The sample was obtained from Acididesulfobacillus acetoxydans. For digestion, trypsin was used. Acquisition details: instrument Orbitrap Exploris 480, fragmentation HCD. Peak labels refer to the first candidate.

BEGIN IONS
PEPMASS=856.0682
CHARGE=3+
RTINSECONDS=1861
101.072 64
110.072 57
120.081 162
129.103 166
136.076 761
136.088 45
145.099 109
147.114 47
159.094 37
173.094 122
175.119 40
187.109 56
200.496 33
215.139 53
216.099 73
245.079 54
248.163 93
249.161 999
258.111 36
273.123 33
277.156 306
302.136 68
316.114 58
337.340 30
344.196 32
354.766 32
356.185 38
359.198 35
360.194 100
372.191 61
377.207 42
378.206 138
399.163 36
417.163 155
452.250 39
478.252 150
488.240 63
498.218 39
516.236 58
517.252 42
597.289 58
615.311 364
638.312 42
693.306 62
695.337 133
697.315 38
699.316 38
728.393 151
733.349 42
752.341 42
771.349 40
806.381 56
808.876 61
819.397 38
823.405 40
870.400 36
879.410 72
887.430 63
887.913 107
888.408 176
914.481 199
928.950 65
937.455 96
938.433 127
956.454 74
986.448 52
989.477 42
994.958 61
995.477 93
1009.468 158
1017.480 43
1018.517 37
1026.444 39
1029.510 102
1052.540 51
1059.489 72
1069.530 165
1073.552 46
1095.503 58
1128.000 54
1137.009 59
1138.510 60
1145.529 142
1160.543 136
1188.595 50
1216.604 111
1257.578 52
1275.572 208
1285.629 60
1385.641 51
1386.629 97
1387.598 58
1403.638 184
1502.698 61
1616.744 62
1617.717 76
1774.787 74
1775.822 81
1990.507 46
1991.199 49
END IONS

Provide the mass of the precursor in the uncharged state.
A neutral mass of 2565.183 Da follows from (m/z − 1.00728) × 3.

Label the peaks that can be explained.
y_1 = 147.11, y_2 = 248.16, y_3 = 377.21, y_4 = 478.25, y_5 = 615.31, y_6 = 728.39, y_7 = 914.48, y_8 = 1029.51, y_9 = 1160.54, y_10 = 1275.57, y_11 = 1403.64, y_12 = 1502.70, y_13 = 1616.74, y_13^2 = 808.88, y_15 = 1774.79, y_15^2 = 887.91, y_16^2 = 937.46, y_17^2 = 994.96, y_18^2 = 1059.49, y_20^2 = 1145.53, b_2 = 277.16, b_3 = 378.21, b_6 = 693.31, b_19^2 = 1095.50, y_1-18 = 129.10, y_3-18 = 359.20, y_5-18 = 597.29, y_6-17^2 = 356.19, y_10-18 = 1257.58, y_11-18 = 1385.64, y_11-17 = 1386.63, y_15-17^2 = 879.41, y_16-17^2 = 928.95, y_17-17^2 = 986.45, y_20-17^2 = 1137.01, b_3-18 = 360.19, a_2 = 249.16, TA-28 internal = 145.10, TA internal = 173.09, IT internal = 215.14, TN internal = 216.10, ED internal = 245.08, GTN internal = 273.12, TAE internal = 302.14, AED internal = 316.11, VGTN internal = 372.19, TAED internal = 417.16, immonium Q = 101.07, immonium H = 110.07, immonium Y = 136.08, immonium W = 159.09, y_15^2 isotope = 888.41

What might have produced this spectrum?
YITAEDVGTNVQDMDWIHTETK (prob. 99%)

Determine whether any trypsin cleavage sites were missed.
Zero.

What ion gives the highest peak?
The peak at m/z 249.161 belongs to a_2, i.e. the first 2 residues (YI), charge 1+, minus CO.